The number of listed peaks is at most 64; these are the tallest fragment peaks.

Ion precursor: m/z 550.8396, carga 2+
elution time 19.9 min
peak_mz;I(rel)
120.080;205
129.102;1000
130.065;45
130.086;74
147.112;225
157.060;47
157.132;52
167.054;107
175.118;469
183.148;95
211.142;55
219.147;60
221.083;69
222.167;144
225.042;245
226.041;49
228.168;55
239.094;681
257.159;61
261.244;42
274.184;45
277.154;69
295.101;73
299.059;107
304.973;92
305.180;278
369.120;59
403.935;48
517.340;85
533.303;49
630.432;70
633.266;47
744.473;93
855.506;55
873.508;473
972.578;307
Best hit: KVENLTLKR (almost certain)
Molecular formula: C48H89N15O14
Matched intensity: 29%
Bond coverage: 6 of 8
From protein: Transcription initiation factor TFIID subunit 7-like (Taf7l, Q9D3R9)
Protein positions: 430-438
Taxon: Mus musculus
Residues whose order the peaks leave open: T6-K8
Assigned peaks:
  873.508 y7
  175.118 y1
  972.578 y8
  744.473 y6
  517.340 y4
  630.432 y5
  228.168 b2
  211.142 b2-17
  855.506 y7-18

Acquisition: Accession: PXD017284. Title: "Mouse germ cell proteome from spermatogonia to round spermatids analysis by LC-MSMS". Sample: Mus musculus. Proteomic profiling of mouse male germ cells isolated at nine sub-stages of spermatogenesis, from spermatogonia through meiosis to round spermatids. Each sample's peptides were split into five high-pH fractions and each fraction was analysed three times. Sample details: material: male germ cells; fraction: fraction 5. Digestion: trypsin. Instrument = Q Exactive HF; fragmentation = HCD.